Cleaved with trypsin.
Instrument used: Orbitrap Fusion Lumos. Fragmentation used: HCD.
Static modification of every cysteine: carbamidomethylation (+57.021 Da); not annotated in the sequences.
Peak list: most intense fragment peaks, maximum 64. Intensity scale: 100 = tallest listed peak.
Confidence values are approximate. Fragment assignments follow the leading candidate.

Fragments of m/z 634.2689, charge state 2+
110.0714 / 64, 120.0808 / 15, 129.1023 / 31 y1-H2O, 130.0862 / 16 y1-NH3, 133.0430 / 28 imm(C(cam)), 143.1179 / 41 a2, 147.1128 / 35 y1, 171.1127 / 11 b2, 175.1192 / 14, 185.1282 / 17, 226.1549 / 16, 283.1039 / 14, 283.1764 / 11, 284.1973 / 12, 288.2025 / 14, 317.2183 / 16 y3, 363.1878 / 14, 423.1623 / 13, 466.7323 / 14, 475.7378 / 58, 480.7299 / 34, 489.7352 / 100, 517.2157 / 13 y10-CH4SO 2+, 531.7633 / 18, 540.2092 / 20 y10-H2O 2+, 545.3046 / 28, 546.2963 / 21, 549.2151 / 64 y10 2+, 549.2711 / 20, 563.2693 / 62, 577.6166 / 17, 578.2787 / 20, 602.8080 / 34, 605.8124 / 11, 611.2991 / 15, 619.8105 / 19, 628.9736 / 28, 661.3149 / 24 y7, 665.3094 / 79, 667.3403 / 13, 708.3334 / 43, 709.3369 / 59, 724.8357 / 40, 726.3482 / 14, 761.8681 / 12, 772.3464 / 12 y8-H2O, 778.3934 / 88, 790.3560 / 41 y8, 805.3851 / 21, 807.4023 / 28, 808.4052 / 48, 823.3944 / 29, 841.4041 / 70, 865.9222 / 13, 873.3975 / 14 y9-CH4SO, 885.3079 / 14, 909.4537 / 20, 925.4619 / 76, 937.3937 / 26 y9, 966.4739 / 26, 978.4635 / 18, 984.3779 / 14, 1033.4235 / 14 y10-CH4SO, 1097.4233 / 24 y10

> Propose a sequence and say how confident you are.
GICM(ox)EDGGN(deam)GIK
Certainty: probable
Not ruled out: n/a

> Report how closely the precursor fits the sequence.
The calculated m/z is 634.2683, so the error is +1.0 ppm.